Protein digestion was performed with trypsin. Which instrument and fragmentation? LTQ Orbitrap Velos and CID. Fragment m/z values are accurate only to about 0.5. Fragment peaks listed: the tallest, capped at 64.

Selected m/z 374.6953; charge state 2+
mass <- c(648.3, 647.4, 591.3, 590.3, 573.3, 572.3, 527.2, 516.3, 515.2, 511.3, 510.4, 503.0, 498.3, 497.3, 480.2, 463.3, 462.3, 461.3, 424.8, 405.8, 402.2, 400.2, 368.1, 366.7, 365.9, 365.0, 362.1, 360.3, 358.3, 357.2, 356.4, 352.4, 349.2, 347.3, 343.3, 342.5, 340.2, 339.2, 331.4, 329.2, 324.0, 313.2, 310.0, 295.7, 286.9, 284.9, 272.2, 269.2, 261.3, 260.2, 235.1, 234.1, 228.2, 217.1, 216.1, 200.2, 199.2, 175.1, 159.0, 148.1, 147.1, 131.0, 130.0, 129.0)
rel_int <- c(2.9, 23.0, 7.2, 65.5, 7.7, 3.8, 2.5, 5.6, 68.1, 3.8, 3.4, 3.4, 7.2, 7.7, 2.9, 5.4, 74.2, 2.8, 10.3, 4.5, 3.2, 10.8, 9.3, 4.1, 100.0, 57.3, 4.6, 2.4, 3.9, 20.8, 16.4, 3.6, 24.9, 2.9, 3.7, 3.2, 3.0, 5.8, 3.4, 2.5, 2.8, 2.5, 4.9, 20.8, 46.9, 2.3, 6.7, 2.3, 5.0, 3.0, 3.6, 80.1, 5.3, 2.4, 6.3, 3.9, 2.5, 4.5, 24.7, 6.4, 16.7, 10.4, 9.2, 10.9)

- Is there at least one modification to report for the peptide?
  The answer is no.

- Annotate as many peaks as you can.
  147.1,y1 +K
234.1,y2 +S
349.2,y3 +D
462.3,y4 +I
590.3,y5 +Q
295.7,y5 2+
647.4,y6 +G
159.0,b2 +TG
400.2,b4 +QI
515.2,b5 +D
129.0,y1-H2O
572.3,y5-H2O
573.3,y5-NH3
269.2,b3-H2O
497.3,b5-H2O
131.0,a2
365.9,parent-H2O 2+
463.3,y4 isotope
516.3,b5 isotope
591.3,y5 isotope
648.3,y6 isotope

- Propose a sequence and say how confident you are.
  TGQIDSK (prob. 99%)